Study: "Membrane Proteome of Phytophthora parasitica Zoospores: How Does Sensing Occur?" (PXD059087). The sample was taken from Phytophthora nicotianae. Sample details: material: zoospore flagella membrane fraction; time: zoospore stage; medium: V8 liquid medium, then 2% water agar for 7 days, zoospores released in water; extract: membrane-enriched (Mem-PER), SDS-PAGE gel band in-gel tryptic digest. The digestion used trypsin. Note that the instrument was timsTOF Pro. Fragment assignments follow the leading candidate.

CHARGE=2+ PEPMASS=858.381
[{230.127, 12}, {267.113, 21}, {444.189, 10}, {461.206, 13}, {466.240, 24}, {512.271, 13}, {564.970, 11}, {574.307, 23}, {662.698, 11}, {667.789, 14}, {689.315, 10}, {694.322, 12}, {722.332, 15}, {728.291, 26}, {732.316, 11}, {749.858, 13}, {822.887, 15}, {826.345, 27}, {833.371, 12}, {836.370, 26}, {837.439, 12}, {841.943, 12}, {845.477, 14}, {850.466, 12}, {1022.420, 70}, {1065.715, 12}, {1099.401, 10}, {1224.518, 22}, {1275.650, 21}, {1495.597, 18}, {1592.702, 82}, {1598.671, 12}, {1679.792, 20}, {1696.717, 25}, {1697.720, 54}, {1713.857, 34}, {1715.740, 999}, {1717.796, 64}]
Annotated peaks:
- 461.206: y4
- 836.370: y7
- 1022.420: y9
- 1224.518: y11
- 728.291: y13++
- 694.322: b6
- 444.189: y4-NH3
- 1715.740: parent
Rank 1: FLGC(+71.04)TTGEDM(+15.99)LGNDR
Estimated probability: 40%